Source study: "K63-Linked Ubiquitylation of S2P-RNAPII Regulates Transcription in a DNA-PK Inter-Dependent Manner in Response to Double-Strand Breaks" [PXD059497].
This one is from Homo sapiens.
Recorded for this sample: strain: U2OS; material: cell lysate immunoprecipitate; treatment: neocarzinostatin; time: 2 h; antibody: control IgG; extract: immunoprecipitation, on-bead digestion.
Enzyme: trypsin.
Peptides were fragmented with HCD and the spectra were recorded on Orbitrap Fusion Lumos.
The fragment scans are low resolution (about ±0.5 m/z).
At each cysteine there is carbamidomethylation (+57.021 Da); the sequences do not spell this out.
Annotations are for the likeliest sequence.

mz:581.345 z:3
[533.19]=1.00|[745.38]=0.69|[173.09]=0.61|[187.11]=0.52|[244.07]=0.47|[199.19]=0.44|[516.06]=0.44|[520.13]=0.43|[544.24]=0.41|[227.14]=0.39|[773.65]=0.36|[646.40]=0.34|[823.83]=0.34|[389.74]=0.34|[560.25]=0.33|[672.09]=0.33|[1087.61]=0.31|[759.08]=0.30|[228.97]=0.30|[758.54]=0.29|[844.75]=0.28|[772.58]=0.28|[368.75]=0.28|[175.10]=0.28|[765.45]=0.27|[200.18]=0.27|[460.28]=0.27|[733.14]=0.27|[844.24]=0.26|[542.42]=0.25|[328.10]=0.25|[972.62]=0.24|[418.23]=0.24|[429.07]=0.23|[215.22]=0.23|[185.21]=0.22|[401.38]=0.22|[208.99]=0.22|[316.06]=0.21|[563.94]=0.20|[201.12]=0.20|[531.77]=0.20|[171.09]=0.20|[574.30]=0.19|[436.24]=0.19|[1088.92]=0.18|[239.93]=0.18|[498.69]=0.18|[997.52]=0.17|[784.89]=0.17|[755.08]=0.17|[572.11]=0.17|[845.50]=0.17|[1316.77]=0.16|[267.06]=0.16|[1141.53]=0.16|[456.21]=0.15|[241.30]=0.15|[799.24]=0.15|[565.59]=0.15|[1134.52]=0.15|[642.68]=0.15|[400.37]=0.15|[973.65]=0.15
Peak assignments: 175.10 [y1 +R]; 436.24 [y3 +NF]; 533.19 [y4 +P]; 646.40 [y5 +L]; 745.38 [y6 +V]; 972.62 [y8 +KV]; 1087.61 [y9 +D]; 544.24 [y9^2]; 758.54 [y13^2]; 227.14 [b2 +LL]; 542.42 [b5 +SID]; 997.52 [b9]; 784.89 [b14^2]; 418.23 [y3-H2O]; 199.19 [a2]; 973.65 [y8 M+1]
Match: LLSIDLDKVVLPNFR
Confidence: 0.99
Modified residues: none; Monoisotopic mass: 1741.0138 Da; Bond coverage: 9 of 14; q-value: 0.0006; Protein's organism: Homo sapiens; Observed mass: 1741.013 Da